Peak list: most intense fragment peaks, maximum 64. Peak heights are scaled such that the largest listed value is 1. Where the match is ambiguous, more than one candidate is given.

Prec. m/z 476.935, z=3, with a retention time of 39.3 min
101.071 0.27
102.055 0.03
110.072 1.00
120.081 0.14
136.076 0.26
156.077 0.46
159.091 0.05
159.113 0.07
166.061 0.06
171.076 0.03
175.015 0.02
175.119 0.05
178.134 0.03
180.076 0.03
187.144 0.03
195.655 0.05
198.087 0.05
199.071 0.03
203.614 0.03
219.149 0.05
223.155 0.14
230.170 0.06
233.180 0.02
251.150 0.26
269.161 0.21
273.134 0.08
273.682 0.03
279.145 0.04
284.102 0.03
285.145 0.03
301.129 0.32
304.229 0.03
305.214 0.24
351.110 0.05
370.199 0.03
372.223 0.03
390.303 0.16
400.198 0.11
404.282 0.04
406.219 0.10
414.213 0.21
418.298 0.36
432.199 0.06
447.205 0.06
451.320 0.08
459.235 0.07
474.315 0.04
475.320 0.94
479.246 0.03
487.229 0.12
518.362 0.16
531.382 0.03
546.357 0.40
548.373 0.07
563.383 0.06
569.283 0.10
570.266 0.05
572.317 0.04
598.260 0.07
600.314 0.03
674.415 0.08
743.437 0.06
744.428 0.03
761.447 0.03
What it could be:
#1 [+304.2071]-LGAQSVYHLH [99%]
PTMs: a TMTpro tag on the N-terminus; Chemical formula: C59[13C]7H102N16[15N]2O17; Theoretical neutral mass: 1427.7846 Da; Share of listed intensity explained: 76%; Bond coverage: 9 of 9; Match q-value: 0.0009; Protein: Adenosine 5'-monophosphoramidase HINT2 (HINT2, Q9BX68); Position in protein: 140-149; Observed mass: 1427.783 Da
Marked peaks:
- imm(Q), 101.071
- imm(H), 110.072
- imm(Y), 136.076
- y1, 156.077
- y3 2+, 203.614
- y2-H2O, 251.150
- y2, 269.161
- int YH-CO, 273.134
- y4 2+, 285.145
- int YH, 301.129
- whole tag, 305.214
- a1, 390.303
- int VYH, 400.198
- y3, 406.219
- int YHL, 414.213
- b1, 418.298
- b2, 475.320
- int SVYH, 487.229
- a3, 518.362
- b3, 546.357
- y4, 569.283
- b4, 674.415
- b5-H2O, 743.437
- b5-NH3, 744.428
- b5, 761.447

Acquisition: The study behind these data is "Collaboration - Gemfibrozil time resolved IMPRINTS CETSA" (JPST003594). The specimen is from Homo sapiens. Sample conditions: strain: PC3; fraction: 12. The proteins had been digested by trypsin. The mass spectrometer used was Q Exactive, with HCD as the fragmentation method.